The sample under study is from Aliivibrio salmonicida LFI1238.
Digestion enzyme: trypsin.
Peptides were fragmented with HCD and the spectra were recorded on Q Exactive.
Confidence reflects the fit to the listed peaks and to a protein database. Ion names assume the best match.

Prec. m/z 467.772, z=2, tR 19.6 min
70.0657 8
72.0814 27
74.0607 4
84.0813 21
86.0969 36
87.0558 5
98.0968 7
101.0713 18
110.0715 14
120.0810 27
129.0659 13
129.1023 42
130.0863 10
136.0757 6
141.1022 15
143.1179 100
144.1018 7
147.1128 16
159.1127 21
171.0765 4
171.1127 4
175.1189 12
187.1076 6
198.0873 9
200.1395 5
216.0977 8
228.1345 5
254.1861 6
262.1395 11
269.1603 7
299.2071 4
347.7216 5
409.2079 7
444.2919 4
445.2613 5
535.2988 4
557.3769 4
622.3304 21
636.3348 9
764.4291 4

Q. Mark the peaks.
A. 143.1179: a1, 129.1023: y1-H2O, 86.0969: imm. L/I, 120.0810: imm. F, 84.0813: imm. K-NH3, 147.1128: y1, 262.1395: y2, 130.0863: y1-NH3, 636.3348: y5, 409.2079: y3, 200.1395: int. NI-CO, 87.0558: imm. N, 228.1345: int. NI, 299.2071: b2, 171.1127: b1, 764.4291: y6

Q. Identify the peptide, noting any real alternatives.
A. [Carbamidomethyl]-LKNIFDK [85%]; alternatively other [15%]

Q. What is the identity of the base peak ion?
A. Ion: a1. m/z: 143.1179. Corresponds to the first residue (L), charge 1+, minus CO.

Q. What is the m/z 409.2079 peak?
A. m/z 409.2079 = y3; the last 3 residues (FDK), charge 1+.

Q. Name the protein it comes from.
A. PTS system, lactose/cellobiose specific IIB subunit (VSAL_II0823, B6ES91), residues 72 to 78.